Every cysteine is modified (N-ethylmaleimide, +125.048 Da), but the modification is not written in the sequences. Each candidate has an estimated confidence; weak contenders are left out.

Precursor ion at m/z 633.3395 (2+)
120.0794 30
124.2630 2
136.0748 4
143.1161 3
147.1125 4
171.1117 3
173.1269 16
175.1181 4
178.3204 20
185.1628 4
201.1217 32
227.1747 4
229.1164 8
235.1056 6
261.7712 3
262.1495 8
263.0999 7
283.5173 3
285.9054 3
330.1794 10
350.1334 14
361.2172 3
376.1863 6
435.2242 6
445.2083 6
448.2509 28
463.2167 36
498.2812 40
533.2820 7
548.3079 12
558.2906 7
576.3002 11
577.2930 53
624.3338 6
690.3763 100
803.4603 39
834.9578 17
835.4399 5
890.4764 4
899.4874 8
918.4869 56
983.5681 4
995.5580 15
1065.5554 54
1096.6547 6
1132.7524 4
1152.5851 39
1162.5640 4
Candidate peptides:
#1 LSFDILESVSR (99%)
Backbone bonds with an ion: 10 of 10
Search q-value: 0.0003
Measured neutral mass: 1264.664 Da
Residues whose order the peaks leave open: none
Ions assigned:
- immonium F, 120.0794
- a2, 173.1269
- y1, 175.1181
- b2, 201.1217
- internal IL, 227.1747
- internal DI, 229.1164
- internal SF, 235.1056
- y2, 262.1495
- internal FD, 263.0999
- b3-18, 330.1794
- internal SFD, 350.1334
- y3, 361.2172
- internal FDI, 376.1863
- a4, 435.2242
- b4-18, 445.2083
- y4, 448.2509
- b4, 463.2167
- y9^2, 533.2820
- a5, 548.3079
- b5-18, 558.2906
- b5, 576.3002
- y5, 577.2930
- precursor-18^2, 624.3338
- y6, 690.3763
- y7, 803.4603
- y8, 918.4869
- y9, 1065.5554
- y10, 1152.5851

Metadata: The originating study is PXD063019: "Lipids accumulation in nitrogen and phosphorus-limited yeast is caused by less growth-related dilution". The study's record names Yarrowia lipolytica and Rhodotorula toruloides. Experimental condition: strain: IFO0880; material: cells; method: label-free data-dependent acquisition, Orbitrap Fusion Lumos. Proteolytic enzyme: trypsin. Fragmentation = HCD.